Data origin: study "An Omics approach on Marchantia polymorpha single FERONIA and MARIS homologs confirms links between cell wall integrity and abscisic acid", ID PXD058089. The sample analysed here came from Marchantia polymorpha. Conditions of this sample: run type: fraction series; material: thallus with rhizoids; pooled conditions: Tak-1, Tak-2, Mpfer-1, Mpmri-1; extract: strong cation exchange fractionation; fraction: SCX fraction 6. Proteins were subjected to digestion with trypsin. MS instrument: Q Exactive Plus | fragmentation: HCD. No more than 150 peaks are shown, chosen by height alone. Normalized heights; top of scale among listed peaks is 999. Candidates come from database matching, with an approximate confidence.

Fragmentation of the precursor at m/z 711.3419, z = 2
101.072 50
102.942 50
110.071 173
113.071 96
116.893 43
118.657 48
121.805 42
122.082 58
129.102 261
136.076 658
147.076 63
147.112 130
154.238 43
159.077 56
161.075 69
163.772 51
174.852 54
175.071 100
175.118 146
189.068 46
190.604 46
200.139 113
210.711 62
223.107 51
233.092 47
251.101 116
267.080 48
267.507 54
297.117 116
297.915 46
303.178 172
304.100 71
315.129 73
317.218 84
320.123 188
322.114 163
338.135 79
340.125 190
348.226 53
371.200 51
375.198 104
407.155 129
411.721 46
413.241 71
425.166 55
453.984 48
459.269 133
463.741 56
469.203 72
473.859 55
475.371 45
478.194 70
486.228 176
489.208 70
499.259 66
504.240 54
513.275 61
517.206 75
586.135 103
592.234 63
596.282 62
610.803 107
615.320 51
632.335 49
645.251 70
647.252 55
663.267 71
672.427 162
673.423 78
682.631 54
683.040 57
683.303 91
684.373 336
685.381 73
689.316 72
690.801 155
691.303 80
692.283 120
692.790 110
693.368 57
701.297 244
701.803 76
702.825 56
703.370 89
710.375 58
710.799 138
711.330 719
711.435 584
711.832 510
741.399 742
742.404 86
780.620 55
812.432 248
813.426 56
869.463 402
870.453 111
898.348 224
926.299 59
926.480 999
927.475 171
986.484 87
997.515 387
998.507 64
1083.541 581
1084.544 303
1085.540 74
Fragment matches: [(175.118, "y1 +R"), (303.178, "y3 +GA"), (459.269, "y5 +GV"), (684.373, "y8 +PGA"), (741.399, "y9 +G"), (371.200, "y9++"), (812.432, "y10 +A"), (869.463, "y11 +G"), (926.480, "y12 +G"), (463.741, "y12++"), (997.515, "y13 +A"), (499.259, "y13++"), (175.071, "b2 +SS"), (338.135, "b3 +Y"), (425.166, "b4 +S"), (513.275, "y6-NH3"), (320.123, "b3-H2O"), (407.155, "b4-H2O"), (478.194, "b5-H2O"), (592.234, "b7-H2O"), (663.267, "b8-H2O"), (147.076, "a2"), (702.825, "precursor-NH3++"), (159.077, "int SA"), (223.107, "int SY-CO"), (233.092, "int SY-H2O"), (251.101, "int SY"), (136.076, "immonium Y"), (685.381, "y8 iso1"), (742.404, "y9 iso1")]
Likeliest peptide: SSYSAGGAGPGAGVGAR
ID confidence: firm
Modified residues: none
Molecular formula: C58H92N20O22
Mass error: -0.2 ppm
Cleavages seen: 11 of 16
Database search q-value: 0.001
Measured neutral mass: 1420.669 Da
Cleavage: one end was not made by the enzyme
Order taken from the database: P10-A12, G13-V14, G15-A16